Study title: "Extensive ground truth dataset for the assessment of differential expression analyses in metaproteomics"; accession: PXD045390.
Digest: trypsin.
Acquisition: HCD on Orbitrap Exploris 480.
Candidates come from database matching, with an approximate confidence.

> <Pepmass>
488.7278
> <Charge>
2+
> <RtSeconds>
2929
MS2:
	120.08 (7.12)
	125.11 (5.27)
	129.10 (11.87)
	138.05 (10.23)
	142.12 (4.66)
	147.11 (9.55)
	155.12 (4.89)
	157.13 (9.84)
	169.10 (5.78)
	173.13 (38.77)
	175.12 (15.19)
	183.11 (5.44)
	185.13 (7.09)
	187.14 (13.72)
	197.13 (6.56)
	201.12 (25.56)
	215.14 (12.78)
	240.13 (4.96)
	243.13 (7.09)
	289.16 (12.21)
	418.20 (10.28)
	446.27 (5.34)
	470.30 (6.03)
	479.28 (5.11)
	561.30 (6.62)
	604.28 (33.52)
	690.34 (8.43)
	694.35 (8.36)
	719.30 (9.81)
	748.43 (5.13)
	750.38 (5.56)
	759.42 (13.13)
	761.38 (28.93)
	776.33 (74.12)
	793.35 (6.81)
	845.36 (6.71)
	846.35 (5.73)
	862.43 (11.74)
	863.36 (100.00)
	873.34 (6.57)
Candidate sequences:
1. LSGDWENR	99%
Modifications: none; Chemical formula: C41H61N13O15; Theoretical neutral mass: 975.4410 Da; Mass error: +0.0 ppm; Intensity explained: 57%; Cleavages seen: 6 of 7; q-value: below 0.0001; Neutral mass: 975.441 Da
Fragment ions:
| m/z | ion |
|---|---|
| 173.13 | a2 |
| 175.12 | y1 |
| 183.11 | b2-18 |
| 201.12 | b2 |
| 240.13 | b3-18 |
| 289.16 | y2 |
| 418.20 | y3 |
| 604.28 | y4 |
| 776.33 | y6 |
| 845.36 | y7-18 |
| 863.36 | y7 |